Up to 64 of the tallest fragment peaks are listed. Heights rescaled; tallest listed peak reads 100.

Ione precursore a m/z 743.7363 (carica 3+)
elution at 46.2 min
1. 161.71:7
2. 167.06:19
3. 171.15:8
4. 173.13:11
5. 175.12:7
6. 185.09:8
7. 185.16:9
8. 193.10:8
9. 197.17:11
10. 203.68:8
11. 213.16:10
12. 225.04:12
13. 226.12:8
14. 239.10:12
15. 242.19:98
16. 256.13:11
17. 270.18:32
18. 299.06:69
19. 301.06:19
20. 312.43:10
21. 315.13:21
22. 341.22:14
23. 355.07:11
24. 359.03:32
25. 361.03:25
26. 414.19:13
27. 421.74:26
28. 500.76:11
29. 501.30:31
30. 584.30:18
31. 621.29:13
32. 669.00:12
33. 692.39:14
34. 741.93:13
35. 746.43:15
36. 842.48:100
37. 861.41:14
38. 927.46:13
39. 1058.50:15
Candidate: (cam)-VLAQDVYAKDNLPPFPASVK - 0.40; or anything else - 0.60
Neutral mass: 2228.187 Da
Peak assignments: 242.19 a2 | 256.13 PAS internal | 270.18 b2 | 315.13 AQD internal | 341.22 b3 | 421.74 y8++ | 501.30 y5 | 584.30 b5 | 692.39 y13++ | 842.48 y8

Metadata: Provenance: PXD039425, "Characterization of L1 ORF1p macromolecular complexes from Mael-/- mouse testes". The sample under study is from Mus musculus. Experimental condition: strain: C57BL/6; material: testis extract; genotype: Mael knockout; time: 3 months of age; treatment: anti-ORF1p immunoprecipitation; extract: 300 mM KCl wash; rnase treatment: none. Peptides were produced with trypsin as the protease. Note that the data were acquired on Q Exactive with HCD fragmentation.